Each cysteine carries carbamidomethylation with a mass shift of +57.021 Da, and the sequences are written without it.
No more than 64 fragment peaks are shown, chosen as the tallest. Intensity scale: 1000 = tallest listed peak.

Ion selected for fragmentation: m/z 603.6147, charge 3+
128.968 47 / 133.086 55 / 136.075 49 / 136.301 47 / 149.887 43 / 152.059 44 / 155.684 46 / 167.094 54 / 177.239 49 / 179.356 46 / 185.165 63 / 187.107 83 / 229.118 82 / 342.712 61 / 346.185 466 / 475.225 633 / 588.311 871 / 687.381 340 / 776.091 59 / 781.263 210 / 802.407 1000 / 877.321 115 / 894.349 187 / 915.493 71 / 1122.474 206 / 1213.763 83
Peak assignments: 802.407 y7; 588.311 y5; 475.225 y4; 346.185 y3; 687.381 y6; 781.263 b7; 894.349 b8; 877.321 b8-NH3; 229.118 DL internal; 915.493 y8; 136.075 immonium Y
Assignment: YDANSDDLIDVIEGNR, probability 0.90
Chemical formula: C75H117N21O31
Monoisotopic mass: 1807.8224 Da
Precursor mass error: -0.1 ppm
Share of listed intensity explained: 80%
Bond coverage: 7 of 15

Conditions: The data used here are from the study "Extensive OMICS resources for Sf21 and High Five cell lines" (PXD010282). Organisms in this study: Spodoptera frugiperda and Trichoplusia ni. Protease: trypsin. These are deconvoluted peaks, so an ion of higher charge, the precursor included, can appear at its 1+ m/z.